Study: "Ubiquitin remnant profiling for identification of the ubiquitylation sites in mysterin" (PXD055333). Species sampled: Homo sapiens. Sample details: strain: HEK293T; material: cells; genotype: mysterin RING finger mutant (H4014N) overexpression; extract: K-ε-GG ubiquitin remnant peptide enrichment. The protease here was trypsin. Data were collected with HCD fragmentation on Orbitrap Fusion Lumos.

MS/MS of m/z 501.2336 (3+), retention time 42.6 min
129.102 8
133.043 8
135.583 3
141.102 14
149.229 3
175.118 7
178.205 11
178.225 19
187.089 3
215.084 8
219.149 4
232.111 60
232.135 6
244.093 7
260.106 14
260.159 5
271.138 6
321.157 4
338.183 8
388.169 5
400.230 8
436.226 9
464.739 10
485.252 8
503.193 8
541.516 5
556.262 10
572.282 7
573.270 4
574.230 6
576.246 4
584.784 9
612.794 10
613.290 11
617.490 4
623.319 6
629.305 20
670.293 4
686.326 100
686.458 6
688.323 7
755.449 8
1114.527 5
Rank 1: C[Carbamidomethyl]VQDAK[GG]GGSFYR 0.99
Mods: carbamidomethylation on C1 and a diglycine remnant of ubiquitin on K6
Protein match: E3 ubiquitin-protein ligase MIB1 (MIB1, Q86YT6)
Protein positions: 217-228
Protein's organism: Homo sapiens
Explained peaks:
mz,ion
133.04,a1
175.12,y1
232.11,a2
244.09,internal-QD
260.11,b2
321.16,y2-NH3
338.18,y2
388.17,b3
464.74,y7^2
485.25,y3
503.19,b4
572.28,y4
574.23,b5
612.79,y10-H2O^2
613.29,y10-NH3^2
629.31,y5
686.33,y6
1114.53,y9